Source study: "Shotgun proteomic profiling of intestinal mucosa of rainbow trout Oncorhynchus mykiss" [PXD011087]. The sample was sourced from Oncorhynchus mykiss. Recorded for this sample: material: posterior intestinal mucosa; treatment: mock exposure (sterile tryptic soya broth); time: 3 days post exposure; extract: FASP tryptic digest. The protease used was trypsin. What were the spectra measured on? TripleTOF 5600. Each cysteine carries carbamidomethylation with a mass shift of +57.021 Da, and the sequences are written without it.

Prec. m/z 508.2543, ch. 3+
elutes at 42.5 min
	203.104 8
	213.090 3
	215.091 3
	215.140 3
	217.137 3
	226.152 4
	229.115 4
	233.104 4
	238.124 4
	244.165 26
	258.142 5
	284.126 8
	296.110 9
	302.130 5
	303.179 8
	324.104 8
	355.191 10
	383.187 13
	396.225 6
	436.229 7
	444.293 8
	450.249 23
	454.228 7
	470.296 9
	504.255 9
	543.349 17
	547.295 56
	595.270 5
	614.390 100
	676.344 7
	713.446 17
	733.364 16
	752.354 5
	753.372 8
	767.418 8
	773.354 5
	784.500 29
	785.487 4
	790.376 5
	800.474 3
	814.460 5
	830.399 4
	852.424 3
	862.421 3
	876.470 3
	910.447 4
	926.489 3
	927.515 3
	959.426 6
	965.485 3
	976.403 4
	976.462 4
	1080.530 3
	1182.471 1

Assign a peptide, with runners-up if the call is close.
1. CYKPLANEPFGAR (confidence 0.99)

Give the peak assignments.
- 296.110: a2
- 303.179: y3
- 324.104: b2
- 396.225: int(PLAN)
- 450.249: y4
- 547.295: y5
- 676.344: y6
- 733.364: b6
- 773.354: y7-NH3
- 790.376: y7
- 830.399: b7-NH3
- 959.426: b8-NH3
- 976.462: b8

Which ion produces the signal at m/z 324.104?
mz=324.104; ion=b2; description=the first 2 residues (CY), charge 1+

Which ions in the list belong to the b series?
b2, b6 and b8.

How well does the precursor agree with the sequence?
A theoretical m/z of 508.2539 puts the error at +0.8 ppm.